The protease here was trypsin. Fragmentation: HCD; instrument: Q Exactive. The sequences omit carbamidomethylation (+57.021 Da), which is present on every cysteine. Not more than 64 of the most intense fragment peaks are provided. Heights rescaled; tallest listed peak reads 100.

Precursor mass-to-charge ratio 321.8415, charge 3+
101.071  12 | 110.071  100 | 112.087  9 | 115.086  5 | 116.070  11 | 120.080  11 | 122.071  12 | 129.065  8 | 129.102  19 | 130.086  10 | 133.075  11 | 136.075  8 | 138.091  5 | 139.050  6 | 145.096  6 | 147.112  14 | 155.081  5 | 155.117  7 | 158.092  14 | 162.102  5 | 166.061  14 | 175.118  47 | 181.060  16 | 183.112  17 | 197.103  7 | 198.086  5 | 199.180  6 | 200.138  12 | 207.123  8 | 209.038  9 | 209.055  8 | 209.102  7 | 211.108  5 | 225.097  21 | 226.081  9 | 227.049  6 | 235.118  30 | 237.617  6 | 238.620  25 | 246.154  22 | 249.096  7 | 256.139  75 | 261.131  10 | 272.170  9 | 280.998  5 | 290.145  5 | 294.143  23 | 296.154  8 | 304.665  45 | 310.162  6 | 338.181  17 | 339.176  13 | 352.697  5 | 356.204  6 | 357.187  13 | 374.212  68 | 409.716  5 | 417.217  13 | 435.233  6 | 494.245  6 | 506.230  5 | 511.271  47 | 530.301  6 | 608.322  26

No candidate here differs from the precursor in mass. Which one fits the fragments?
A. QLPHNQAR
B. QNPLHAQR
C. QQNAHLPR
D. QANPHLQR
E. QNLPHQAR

Option E, QNLPHQAR. b and y ions matched in the spectrum: 3 for A, 4 for B, 2 for C, 1 for D and 7 for E.

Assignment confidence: 99%
Peaks accounted for: 175.118 = y1, 246.154 = y2, 374.212 = y3, 511.271 = y4, 256.139 = y4²⁺, 608.322 = y5, 304.665 = y5²⁺, 158.092 = y1-NH3, 356.204 = y3-H2O, 357.187 = y3-NH3, 494.245 = y4-NH3, 296.154 = y5-NH3²⁺, 352.697 = y6-NH3²⁺, 409.716 = y7-NH3²⁺, 225.097 = b2-H2O, 226.081 = b2-NH3, 338.181 = b3-H2O, 435.233 = b4-H2O, 101.071 = a1, 207.123 = int(PH-CO), 235.118 = int(PH), 110.071 = immonium H, 112.087 = immonium R-NH3